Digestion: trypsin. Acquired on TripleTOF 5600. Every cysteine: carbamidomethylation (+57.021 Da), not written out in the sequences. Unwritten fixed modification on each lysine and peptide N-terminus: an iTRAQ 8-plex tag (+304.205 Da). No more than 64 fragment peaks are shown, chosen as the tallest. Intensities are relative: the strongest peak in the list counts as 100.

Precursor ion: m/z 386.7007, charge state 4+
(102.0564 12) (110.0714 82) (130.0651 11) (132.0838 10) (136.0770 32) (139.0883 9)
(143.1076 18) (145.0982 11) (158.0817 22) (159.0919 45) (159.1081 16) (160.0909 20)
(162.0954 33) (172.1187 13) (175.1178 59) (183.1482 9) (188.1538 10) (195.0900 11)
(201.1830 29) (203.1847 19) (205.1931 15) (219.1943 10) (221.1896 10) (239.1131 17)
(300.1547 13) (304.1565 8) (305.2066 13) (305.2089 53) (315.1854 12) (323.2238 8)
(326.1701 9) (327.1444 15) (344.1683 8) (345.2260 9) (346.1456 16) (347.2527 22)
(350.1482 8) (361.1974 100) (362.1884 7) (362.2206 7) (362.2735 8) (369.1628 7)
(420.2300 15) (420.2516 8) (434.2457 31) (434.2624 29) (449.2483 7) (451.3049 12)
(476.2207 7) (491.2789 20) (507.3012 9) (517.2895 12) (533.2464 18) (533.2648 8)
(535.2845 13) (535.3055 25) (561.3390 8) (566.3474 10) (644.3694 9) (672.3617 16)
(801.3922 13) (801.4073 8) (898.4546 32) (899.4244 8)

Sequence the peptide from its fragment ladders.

For precursor m/z 386.7007 and charge 4+: neutral mass 1542.774 Da.

y series, C-terminal end first, starting from the mass of water plus a proton (19.018):
y1 175.1178: +156.1000 = R
y2 361.1974: +186.0796 = W
y3 476.2207: +115.0233 = D
y4 533.2464: +57.0257 = G
End of the y ladder to MH+: 1010.53 = a stretch that the mass alone does not identify

From a start of one proton (1.007), the b ions read from the N-terminal end:
b1 434.2624: +433.2551 = E with the terminal +304.21
b2 535.3055: +101.0431 = T
b3 672.3617: +137.0562 = H
b4 801.4073: +129.0456 = E
b5 898.4546: +97.0473 = P

Given the precursor mass, the b ion at 898.4546 and the y ion at 533.2464 break bonds that are 113.09 apart: L/I

Sequence matched: ETHEPLGDWR (theoretical mass 1542.773 Da). Telling L from I takes more than these masses.

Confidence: 0.99
Peak assignments:
mz,ion
361.1974,y2
110.0714,immonium H
175.1178,y1
159.0919,immonium W
898.4546,b5
434.2624,b1
535.3055,b2
533.2464,y4
672.3617,b3
517.2895,b2-H2O
102.0564,immonium E
644.3694,a3
507.3012,a2
344.1683,y2-NH3
801.4073,b4
476.2207,y3